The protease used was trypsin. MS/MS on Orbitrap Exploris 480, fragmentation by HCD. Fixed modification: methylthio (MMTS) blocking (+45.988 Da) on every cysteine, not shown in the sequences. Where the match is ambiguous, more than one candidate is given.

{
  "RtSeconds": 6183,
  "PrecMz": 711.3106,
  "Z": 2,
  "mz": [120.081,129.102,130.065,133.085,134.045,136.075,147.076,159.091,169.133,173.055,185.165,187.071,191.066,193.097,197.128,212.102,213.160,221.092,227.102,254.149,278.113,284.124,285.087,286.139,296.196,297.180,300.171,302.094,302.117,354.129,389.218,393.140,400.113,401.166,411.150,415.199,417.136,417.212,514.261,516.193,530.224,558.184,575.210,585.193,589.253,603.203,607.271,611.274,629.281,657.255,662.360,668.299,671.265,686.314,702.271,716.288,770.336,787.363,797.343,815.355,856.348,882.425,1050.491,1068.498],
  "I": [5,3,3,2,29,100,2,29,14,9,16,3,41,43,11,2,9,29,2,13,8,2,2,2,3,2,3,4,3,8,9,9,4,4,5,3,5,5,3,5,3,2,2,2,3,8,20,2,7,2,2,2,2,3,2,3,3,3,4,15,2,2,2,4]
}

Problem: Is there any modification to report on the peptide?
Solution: None to report.

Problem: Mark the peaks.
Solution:
  134.045 y1
  191.066 y2
  354.129 y3
  411.150 y4
  607.271 y6
  213.160 b2
  514.261 b4
  686.314 b6
  815.355 b7
  1068.498 b10
  173.055 y2-H2O
  393.140 y4-H2O
  668.299 b6-H2O
  797.343 b7-H2O
  1050.491 b10-H2O
  185.165 a2
  787.363 a7
  169.133 internal PV-CO
  187.071 internal GE
  193.097 internal GY-CO
  197.128 internal PV
  221.092 internal GY
  227.102 internal EP
  254.149 internal PVG
  278.113 internal GYG
  284.124 internal GEP
  300.171 internal LW
  415.199 internal LWD
  417.136 internal WDD
  417.212 internal PVGY
  530.224 internal LWDD
  136.075 immonium Y
  159.091 immonium W

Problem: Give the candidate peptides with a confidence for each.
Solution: VLWDDGEPVGYGD (confidence 99%)

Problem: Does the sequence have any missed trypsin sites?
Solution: No missed cleavages.

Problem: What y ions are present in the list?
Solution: y1, y2, y3, y4 and y6.

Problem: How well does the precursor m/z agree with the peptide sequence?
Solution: Theory gives m/z 711.3146; the error is then -5.6 ppm.